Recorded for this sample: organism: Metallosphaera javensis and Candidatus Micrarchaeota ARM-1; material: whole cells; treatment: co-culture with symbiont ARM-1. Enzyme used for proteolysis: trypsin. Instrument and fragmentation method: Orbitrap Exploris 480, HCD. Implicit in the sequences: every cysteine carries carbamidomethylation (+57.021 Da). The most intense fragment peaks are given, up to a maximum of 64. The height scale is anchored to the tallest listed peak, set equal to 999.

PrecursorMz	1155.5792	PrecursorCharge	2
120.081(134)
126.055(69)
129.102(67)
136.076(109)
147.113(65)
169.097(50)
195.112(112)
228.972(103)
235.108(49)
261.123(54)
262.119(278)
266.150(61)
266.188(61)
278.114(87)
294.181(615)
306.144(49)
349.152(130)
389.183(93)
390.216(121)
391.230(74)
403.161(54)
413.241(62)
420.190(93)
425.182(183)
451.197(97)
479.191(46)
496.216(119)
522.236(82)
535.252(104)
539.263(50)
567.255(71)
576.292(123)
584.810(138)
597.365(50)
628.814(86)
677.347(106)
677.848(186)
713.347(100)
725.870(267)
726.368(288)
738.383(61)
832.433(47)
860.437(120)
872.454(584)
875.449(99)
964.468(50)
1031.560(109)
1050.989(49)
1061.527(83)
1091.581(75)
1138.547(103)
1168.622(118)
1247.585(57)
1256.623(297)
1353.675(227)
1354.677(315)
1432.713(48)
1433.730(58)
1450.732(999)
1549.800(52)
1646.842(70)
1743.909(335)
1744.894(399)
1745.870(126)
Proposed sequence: FNYAAPPVPPPPSYVHWWGK [confident]
PTMs: none
Calculated mass: 2309.1422 Da
Precursor error: +0.7 ppm
Share of listed intensity explained: 71%
Observed mass: 2309.144 Da
Order not shown by the fragments: F1-N2, P11-V15, W18-G19
Peaks accounted for:
m/z 147.11: y1
m/z 390.22: y3
m/z 576.29: y4
m/z 713.35: y5
m/z 1256.62: y10
m/z 628.81: y10++
m/z 1353.68: y11
m/z 677.35: y11++
m/z 1450.73: y12
m/z 725.87: y12++
m/z 1549.80: y13
m/z 1646.84: y14
m/z 1743.91: y15
m/z 872.45: y15++
m/z 262.12: b2
m/z 425.18: b3
m/z 496.22: b4
m/z 567.26: b5
m/z 860.44: b8
m/z 129.10: y1-H2O
m/z 1432.71: y12-H2O
m/z 479.19: b4-NH3
m/z 539.26: a5
m/z 832.43: a8
m/z 169.10: int. AP
m/z 195.11: int. PP
m/z 235.11: int. YA
m/z 266.15: int. APP
m/z 278.11: int. NY
m/z 294.18: int. PPV
m/z 306.14: int. YAA
m/z 349.15: int. NYA
m/z 420.19: int. NYAA
m/z 120.08: F immonium
m/z 136.08: Y immonium
m/z 726.37: y12++ M+1
m/z 1354.68: y11 M+1